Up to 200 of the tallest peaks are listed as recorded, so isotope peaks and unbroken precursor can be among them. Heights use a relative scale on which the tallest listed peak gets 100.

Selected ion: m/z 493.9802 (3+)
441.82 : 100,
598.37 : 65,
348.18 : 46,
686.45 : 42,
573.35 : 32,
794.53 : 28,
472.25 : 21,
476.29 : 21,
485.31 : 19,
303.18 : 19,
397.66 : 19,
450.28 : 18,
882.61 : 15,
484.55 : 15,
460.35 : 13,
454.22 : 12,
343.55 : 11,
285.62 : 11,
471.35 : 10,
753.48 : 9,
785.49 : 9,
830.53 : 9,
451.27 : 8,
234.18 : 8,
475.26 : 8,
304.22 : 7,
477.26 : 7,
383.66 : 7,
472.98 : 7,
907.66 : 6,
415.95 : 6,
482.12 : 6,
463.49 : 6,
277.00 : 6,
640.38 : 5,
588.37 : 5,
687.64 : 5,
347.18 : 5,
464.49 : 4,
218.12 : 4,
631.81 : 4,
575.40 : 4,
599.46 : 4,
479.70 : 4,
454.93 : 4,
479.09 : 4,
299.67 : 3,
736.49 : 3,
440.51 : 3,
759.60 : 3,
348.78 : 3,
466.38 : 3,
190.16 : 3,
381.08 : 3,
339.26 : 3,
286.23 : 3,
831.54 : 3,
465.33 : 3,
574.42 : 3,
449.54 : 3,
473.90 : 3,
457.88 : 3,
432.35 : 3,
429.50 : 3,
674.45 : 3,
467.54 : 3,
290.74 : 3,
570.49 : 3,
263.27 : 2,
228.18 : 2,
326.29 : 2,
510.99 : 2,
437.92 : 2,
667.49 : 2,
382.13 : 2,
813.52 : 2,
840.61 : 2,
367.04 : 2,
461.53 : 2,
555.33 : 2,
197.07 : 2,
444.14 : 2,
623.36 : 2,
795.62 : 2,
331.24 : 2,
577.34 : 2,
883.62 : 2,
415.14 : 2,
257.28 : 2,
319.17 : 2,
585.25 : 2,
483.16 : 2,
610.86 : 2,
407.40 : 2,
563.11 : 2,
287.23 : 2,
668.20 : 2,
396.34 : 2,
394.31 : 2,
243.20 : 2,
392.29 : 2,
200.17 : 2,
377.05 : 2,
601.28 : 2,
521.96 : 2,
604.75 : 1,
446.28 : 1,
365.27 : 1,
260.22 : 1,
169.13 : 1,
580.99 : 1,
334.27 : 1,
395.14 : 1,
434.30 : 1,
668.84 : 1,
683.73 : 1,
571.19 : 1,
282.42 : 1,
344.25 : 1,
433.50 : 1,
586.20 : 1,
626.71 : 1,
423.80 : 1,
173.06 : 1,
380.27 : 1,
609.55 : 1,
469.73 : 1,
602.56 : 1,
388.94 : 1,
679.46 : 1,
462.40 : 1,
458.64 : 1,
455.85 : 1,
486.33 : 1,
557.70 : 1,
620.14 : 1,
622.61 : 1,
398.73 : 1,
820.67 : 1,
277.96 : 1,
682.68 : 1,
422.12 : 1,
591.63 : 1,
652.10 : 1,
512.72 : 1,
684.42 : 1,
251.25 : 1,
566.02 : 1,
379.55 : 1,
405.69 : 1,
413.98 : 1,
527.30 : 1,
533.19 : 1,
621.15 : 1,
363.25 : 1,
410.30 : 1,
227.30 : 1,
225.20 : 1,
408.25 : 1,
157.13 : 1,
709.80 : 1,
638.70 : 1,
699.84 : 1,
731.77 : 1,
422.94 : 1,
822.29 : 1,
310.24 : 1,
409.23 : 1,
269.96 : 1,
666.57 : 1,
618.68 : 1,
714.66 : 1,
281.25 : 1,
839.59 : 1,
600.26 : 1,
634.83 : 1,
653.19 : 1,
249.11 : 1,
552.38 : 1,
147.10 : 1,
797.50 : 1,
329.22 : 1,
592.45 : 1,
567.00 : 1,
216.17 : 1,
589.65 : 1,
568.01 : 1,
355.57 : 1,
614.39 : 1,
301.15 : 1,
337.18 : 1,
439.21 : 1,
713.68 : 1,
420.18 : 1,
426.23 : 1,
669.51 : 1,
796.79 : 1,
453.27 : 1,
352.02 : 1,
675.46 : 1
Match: (cam)-GLRTIPVILEIAK
Confidence: 70%
Matched peaks:
m/z 218.12: y2
m/z 228.18: b2
m/z 331.24: y3
m/z 343.55: y6 2+
m/z 348.18: b6 2+
m/z 397.66: b7 2+
m/z 441.82: y8 2+
m/z 454.22: b8 2+
m/z 460.35: y4
m/z 461.53: y4 iso1
m/z 485.31: b4
m/z 486.33: b4 iso1
m/z 555.33: y5-H2O
m/z 573.35: y5
m/z 574.42: y5 iso1
m/z 575.40: b10 2+
m/z 598.37: b5
m/z 599.46: b5 iso1
m/z 686.45: y6
m/z 687.64: y6 iso1
m/z 785.49: y7
m/z 794.53: b7
m/z 795.62: b7 iso1
m/z 882.61: y8
m/z 883.62: y8 iso1
m/z 907.66: b8

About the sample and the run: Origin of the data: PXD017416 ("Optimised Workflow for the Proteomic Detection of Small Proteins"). Origin (species): Bacillus subtilis subsp. subtilis str. 168. Sample conditions: strain: 168 trp+; material: cells; extract: Lys-C digest; method: LTQ Orbitrap Elite, CID. Fragmentation was carried out by CID. Expect fragment mass errors of up to 0.5 m/z.